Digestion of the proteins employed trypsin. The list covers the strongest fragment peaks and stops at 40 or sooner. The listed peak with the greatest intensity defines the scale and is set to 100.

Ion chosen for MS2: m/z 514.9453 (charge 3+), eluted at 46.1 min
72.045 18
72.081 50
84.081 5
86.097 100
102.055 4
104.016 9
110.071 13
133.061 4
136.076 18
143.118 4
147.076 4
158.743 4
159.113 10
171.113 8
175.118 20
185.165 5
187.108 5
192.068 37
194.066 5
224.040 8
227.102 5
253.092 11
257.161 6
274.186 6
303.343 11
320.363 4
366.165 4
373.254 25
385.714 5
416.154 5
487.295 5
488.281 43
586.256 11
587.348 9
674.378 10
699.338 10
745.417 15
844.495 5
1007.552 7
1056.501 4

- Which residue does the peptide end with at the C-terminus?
  That is arginine (R).

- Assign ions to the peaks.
  175.118 [y1 +R] | 274.186 [y2 +V] | 373.254 [y3 +V] | 488.281 [y4 +N[Deamidated]] | 587.348 [y5 +V] | 674.378 [y6 +S] | 745.417 [y7 +A] | 1007.552 [y9 +YV] | 171.113 [b2 +LG] | 699.338 [b6] | 257.161 [y2-NH3] | 143.118 [a2] | 159.113 [internal-SV-CO] | 187.108 [internal-SV] | 253.092 [internal-DH] | 416.154 [internal-DHY] | 72.081 [V immonium] | 86.097 [L/I immonium] | 110.071 [H immonium] | 136.076 [Y immonium]

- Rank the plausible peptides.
  #1 LGIDHYVASVN[Deamidated]VVR, 0.99

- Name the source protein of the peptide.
  Rho GTPase-activating protein 36 (Arhgap36, B1AUC7), residues 391 to 404.

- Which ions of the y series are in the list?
  y1, y2, y3, y4, y5, y6, y7 and y9.

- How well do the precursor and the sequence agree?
  The calculated m/z comes out at 514.9473, for an error of -4.0 ppm.

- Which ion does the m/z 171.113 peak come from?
  The peak at m/z 171.113 is assigned to b2, which represents the first 2 residues (LG), charge 1+.